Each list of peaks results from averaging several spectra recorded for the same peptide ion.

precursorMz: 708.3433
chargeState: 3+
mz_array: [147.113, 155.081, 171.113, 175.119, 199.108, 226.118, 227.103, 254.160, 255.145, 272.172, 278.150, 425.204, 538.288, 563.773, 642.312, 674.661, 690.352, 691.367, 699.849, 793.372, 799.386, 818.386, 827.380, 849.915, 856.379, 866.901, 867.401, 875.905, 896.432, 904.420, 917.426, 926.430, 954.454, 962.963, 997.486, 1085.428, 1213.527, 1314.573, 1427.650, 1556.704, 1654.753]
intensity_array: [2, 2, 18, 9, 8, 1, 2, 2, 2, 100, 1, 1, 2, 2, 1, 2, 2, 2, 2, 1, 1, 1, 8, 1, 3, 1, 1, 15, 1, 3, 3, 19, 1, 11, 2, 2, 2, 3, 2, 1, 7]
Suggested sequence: TPPELTKDDERYPGHDPR [0.90]
Mods: none | Chemical formula: C91H139N27O32 | Backbone bonds with an ion: 7 of 17 | Species: Escherichia coli | Stretches of unproven order: P3-E4, T6-D9, E10-D16
Peak labels: 272.17 (y2); 926.43 (b16++); 171.11 (a2); 962.96 (y16++); 175.12 (y1); 199.11 (b2); 917.43 (b16-H2O++); 674.66 (y17+++); 255.15 (y2-NH3); 997.49 (b9); 254.16 (y2-H2O); 227.10 (internal PE); 155.08 (internal PG); 538.29 (b5); 425.20 (b4); 278.15 (b3-H2O); 954.45 (y16-NH3++); 642.31 (y16+++); 849.92 (y14++); 793.37 (y13++)

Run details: Species: Escherichia coli. The data were collected using HCD fragmentation.